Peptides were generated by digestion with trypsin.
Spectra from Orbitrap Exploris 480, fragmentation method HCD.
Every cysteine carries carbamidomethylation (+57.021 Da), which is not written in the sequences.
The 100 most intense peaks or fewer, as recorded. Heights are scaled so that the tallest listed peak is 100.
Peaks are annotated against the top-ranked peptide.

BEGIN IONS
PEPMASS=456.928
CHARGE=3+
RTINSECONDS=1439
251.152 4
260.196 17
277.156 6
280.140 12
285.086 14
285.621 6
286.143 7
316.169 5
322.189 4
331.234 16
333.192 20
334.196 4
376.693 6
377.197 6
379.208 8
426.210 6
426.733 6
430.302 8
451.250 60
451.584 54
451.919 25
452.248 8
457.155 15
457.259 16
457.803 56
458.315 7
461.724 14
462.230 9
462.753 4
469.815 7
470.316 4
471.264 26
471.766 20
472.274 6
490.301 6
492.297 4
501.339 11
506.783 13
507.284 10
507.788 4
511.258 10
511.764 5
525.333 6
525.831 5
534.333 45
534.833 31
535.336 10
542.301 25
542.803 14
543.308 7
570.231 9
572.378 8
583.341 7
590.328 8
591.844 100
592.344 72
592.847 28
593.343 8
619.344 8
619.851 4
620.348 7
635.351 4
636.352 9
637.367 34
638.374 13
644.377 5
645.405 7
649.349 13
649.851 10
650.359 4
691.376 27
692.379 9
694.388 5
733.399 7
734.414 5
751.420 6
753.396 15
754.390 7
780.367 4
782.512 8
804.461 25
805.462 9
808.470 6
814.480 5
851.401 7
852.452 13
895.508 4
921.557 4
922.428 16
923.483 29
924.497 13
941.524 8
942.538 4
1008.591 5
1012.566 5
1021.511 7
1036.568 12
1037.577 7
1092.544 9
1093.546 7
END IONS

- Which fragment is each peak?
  {"260.196": "y2", "285.621": "b4-NH3++", "331.234": "y3", "426.210": "b7-NH3++", "430.302": "y4", "451.250": "prec-NH3+++", "451.584": "prec-NH3+++ isotope", "451.919": "prec-NH3+++ 2nd isotope", "461.724": "b8-NH3++", "462.230": "b8-NH3++ isotope", "469.815": "y9++", "470.316": "y9++ isotope", "501.339": "y5", "511.258": "b9-NH3++", "511.764": "b9-NH3++ isotope", "525.333": "y10-H2O++", "525.831": "y10-H2O++ isotope", "534.333": "y10++", "534.833": "y10++ isotope", "535.336": "y10++ 2nd isotope", "570.231": "b4-NH3", "572.378": "y6", "591.844": "y11++", "592.344": "y11++ isotope", "592.847": "y11++ 2nd isotope", "593.343": "y11++ 3rd isotope", "780.367": "b6-NH3", "782.512": "y8", "851.401": "b7-NH3", "1021.511": "b9-NH3", "1092.544": "b10-NH3", "1093.546": "b10-NH3 isotope"}

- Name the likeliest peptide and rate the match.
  {"WDERPLAAVALK": "high, 90%"}
Probable co-eluting peptide: ADVAAHITGTVWK/3 at m/z 456.91, with y2 333.192, y5 590.328, y6 691.376, y7 804.461, y8 941.524